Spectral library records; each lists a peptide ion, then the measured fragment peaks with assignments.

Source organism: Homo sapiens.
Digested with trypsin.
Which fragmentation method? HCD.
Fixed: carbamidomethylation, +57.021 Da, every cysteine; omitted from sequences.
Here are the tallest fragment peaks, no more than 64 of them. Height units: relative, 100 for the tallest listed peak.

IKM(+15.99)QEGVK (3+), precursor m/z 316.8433
129.102	100	y1-H2O
130.086	46	y1-NH3
147.113	65	y1
167.118	5	?
177.102	3	?
195.113	8	b3^2
197.129	5	?
204.633	3	?
212.139	10	?
212.985	3	?
213.992	16	?
230.994	3	?
232.003	3	?
241.998	4	?
242.186	4	b2
246.181	8	y2
255.990	28	?
259.111	4	?
269.158	3	?
272.021	5	?
276.101	5	internal M(+15.99)Q
276.138	7	internal KM(+15.99)
293.164	3	?
299.164	7	?
301.153	3	?
303.203	37	y3
307.685	4	?
308.192	3	?
322.174	7	?
340.197	3	?
353.219	3	?
368.703	7	?
369.201	11	?
369.697	4	?
377.218	5	?
377.708	46	?
386.222	57	y7-CH4SO^2
400.701	10	?
401.198	10	?
405.145	3	internal M(+15.99)QE
409.215	11	y7-H2O^2
409.708	52	y7-NH3^2
414.237	10	y4-H2O
418.221	84	y7^2
432.245	11	y4
452.213	3	?
462.167	3	internal M(+15.99)QEG
469.240	5	?
516.213	5	?
533.239	6	internal KM(+15.99)QE
543.278	16	y5-NH3
560.305	11	y5
573.237	5	?
590.258	6	?
591.272	3	?
597.334	3	?
607.320	4	?
608.308	9	?
625.329	11	?
626.319	9	?
643.341	31	y6-CH4SO
672.302	10	?
689.326	9	y6-H2O
707.339	20	y6
Estimated confidence: 99%

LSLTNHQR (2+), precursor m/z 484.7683
101.072	5	immonium Q
110.072	82	immonium H
142.111	5	?
173.129	25	a2
175.120	12	y1
189.268	5	?
201.124	28	b2
210.026	6	?
215.139	6	internal LT
241.066	5	?
275.125	7	?
279.162	7	?
296.197	10	b3-H2O
303.177	23	y2
303.973	6	?
319.660	6	?
328.167	10	y5^2
341.466	6	?
360.925	6	?
367.537	5	?
375.796	6	?
384.710	66	y6^2
387.794	6	?
419.220	8	y7-H2O^2
428.226	75	y7^2
429.024	5	?
440.238	13	y3
445.021	8	?
467.249	7	?
475.764	23	p-H2O^2
476.258	31	p-NH3^2
554.281	39	y4
621.789	7	?
655.328	100	y5
768.415	58	y6
855.447	68	y7
1006.239	5	?
Estimated confidence: 99%

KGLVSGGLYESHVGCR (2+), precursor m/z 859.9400
110.072	73	immonium H
120.081	13	?
129.102	79	?
136.076	100	immonium Y
138.055	9	?
175.119	35	y1
186.124	8	b2
214.082	8	?
226.120	8	?
240.134	8	?
255.497	7	?
273.134	13	?
281.198	9	b3-H2O
282.179	10	b3-NH3
301.128	16	?
370.280	31	a4
398.276	16	b4
491.248	9	y4
522.243	11	?
628.295	10	y5
665.497	10	?
715.332	32	y6
722.287	13	?
728.760	13	?
844.375	12	y7
996.407	9	?
1055.506	32	?
1191.865	9	?
1234.571	37	y11
1321.595	71	y12
1322.578	41	?
1420.652	28	y13
1732.504	11	?
Estimated confidence: 99%

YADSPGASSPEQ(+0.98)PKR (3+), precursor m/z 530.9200
129.103	11	?
132.144	4	?
136.076	100	immonium Y
140.121	4	?
155.082	14	internal PG
155.120	4	?
157.098	9	?
171.288	5	?
175.120	12	y1
203.067	12	internal DS
207.114	83	a2
226.120	11	internal PGA
235.109	35	b2
244.092	7	?
253.142	85	?
267.916	6	?
274.104	6	internal ADS
301.143	26	?
313.153	10	internal SPGA
347.972	8	?
350.136	10	b3
354.854	6	?
368.961	79	?
383.958	12	?
385.974	7	?
386.971	63	?
400.185	7	internal PGASS
400.270	43	y3
413.958	13	?
529.317	10	y4
578.296	7	?
608.932	7	?
755.406	64	y6
842.441	12	y7
929.471	38	y8
Estimated confidence: 99%